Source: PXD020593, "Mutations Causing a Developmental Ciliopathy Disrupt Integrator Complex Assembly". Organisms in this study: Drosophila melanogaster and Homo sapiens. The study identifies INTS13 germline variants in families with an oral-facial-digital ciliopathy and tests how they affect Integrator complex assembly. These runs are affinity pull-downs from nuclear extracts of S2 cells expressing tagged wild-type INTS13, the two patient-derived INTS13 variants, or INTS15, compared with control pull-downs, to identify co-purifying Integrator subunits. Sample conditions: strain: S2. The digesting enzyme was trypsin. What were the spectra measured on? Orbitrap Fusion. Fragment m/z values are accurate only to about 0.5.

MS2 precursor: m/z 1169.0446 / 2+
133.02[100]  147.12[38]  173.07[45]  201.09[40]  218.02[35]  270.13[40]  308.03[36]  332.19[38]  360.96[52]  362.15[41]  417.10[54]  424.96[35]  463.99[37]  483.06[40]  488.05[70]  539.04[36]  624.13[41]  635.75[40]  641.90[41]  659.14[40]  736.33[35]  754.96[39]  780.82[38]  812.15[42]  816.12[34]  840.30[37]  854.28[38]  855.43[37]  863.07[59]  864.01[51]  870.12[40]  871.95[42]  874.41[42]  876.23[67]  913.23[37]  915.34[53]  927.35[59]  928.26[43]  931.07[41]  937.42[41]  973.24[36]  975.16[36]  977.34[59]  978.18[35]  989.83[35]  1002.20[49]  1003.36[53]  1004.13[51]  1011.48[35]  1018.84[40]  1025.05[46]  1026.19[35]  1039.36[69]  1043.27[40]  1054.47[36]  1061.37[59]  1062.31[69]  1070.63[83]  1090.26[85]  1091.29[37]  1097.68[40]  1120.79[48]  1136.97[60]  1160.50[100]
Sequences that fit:
1. SLC[Carbamidomethyl]FSPNSQLLLTASDDGHM[Oxidation]K (prob. 99%)
Modifications: carbamidomethylation on C3 and oxidation on M20
Molecular formula: C98H157N27O35S2
Monoisotopic mass: 2336.0777 Da
Precursor error: -1.3 ppm
Bonds covered: 8 of 20
Protein: Uncharacterized protein (Ski8, Q9XZ19)
Residues: 217-237
Organism: Drosophila melanogaster
Measured neutral mass: 2336.075 Da
Order taken from the database: S1-L2, P6-L11, A14-D17, G18-K21
Peaks accounted for:
- y10, 1090.26
- y4, 488.05
- y8, 876.23
- y9, 977.34
- y17^2, 915.34
- b3, 360.96
- a2, 173.07
- y16^2, 871.95
- b2, 201.09
- y10 isotope, 1091.29
- y9 isotope, 978.18